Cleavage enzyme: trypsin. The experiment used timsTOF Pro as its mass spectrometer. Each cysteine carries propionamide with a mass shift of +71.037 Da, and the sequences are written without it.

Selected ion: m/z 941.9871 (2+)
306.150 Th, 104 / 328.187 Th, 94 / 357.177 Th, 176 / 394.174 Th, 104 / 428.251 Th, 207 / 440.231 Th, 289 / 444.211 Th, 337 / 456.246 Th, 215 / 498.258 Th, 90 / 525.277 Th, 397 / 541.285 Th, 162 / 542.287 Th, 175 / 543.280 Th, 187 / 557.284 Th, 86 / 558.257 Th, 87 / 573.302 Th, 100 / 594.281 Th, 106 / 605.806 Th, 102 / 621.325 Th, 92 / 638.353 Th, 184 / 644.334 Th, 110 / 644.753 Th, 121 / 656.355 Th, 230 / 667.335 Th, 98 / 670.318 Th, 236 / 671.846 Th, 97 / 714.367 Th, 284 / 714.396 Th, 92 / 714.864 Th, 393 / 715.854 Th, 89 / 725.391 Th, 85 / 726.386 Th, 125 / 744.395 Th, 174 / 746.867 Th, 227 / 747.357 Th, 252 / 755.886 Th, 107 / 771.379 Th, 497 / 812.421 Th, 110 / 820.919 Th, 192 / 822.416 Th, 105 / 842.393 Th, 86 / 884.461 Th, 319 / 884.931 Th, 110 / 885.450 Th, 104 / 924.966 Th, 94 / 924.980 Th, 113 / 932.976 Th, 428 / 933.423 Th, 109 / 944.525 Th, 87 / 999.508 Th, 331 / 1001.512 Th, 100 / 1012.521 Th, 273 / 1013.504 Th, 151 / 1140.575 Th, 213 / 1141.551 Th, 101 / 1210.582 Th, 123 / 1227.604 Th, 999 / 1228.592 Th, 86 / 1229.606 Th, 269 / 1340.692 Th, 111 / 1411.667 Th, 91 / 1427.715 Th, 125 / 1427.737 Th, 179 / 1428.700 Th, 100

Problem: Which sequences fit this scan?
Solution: LENVSLSQQLTETQHR
Posterior probability: 0.99

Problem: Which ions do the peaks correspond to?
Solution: {"1227.604": "y10", "771.379": "y6", "932.976": "p-18(2+)", "525.277": "b5-18", "714.864": "y12(2+) isotope", "999.508": "b9", "884.461": "y7", "440.231": "y3", "714.367": "y12(2+)", "1012.521": "y8", "670.318": "y5", "656.355": "b6", "456.246": "b4", "1140.575": "y9", "428.251": "a4", "820.919": "y14(2+)", "543.280": "b5", "638.353": "b6-18", "357.177": "b3", "541.285": "y4", "1427.715": "y12", "1210.582": "y10-17", "1340.692": "y11", "812.421": "y14-17(2+)", "885.450": "y15(2+)", "605.806": "y10-17(2+)", "498.258": "y8-17(2+)", "725.391": "b7-18"}

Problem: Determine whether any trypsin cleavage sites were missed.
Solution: No missed cleavages.

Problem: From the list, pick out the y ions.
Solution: y3, y4, y5, y6, y7, y8, y9, y10, y11, y12, y14 and y15.